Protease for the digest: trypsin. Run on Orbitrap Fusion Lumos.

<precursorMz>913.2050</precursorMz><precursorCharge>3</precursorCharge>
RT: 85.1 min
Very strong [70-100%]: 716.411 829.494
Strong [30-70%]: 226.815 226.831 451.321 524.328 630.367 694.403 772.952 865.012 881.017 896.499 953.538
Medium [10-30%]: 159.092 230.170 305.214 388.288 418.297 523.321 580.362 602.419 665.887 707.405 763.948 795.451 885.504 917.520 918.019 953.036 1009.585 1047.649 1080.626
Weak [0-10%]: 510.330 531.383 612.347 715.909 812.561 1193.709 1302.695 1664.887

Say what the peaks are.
[(451.32, "y1"), (580.36, "y2"), (694.40, "y3"), (795.45, "y4"), (896.50, "y5"), (1009.59, "y6"), (1080.63, "y7"), (1193.71, "y8"), (1047.65, "b3"), (524.33, "b3++"), (630.37, "b5++"), (665.89, "b6++"), (716.41, "b7++"), (772.95, "b8++"), (829.49, "b9++"), (865.01, "b10++"), (707.41, "b7-H2O++"), (763.95, "b8-H2O++"), (305.21, "tag ion")]

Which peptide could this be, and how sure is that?
* (+304.21)-K(+304.21)YFPDATILALTTNEK(+304.21) (0.99)